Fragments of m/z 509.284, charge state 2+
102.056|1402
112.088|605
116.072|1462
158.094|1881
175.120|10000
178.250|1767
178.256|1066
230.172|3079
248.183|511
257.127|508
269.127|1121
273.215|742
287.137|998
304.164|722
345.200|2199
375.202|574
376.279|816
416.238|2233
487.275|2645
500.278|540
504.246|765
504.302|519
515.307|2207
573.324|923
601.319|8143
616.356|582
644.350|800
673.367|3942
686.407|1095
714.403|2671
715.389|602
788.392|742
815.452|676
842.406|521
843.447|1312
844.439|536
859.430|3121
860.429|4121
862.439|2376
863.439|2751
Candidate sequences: {"[+229.1629]-DAANLER": 0.99}
Modifications: a TMT 6/10/11-plex tag on the N-terminus | Calculated mass: 1016.5454 Da | Share of listed intensity explained: 62% | Cleavages seen: 6 of 6 | Neutral mass: 1016.553 Da | Specificity: one end was not made by the enzyme | Residues the ladder does not order: none
Ions assigned: 102.056 [Imm-E]; 112.088 [Imm-R-NH3]; 158.094 [y1-NH3]; 175.120 [y1]; 230.172 [cleaved tag]; 257.127 [int(AAN)]; 287.137 [y2-NH3]; 304.164 [y2]; 345.200 [b1]; 416.238 [b2]; 487.275 [b3]; 500.278 [precursor-H2O++]; 573.324 [a4]; 601.319 [b4]; 673.367 [y6]; 686.407 [a5]; 714.403 [b5]; 815.452 [a6]; 843.447 [b6]

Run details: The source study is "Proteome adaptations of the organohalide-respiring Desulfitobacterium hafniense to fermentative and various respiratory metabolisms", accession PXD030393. Species of origin: Desulfitobacterium hafniense DCB-2. Recorded for this sample: strain: DCB-2; material: cells; extract: OFF-Gel peptide fraction; fraction: 01. Proteins were cut into peptides with trypsin. The measurements used Orbitrap Fusion Lumos as the mass spectrometer and HCD for fragmentation.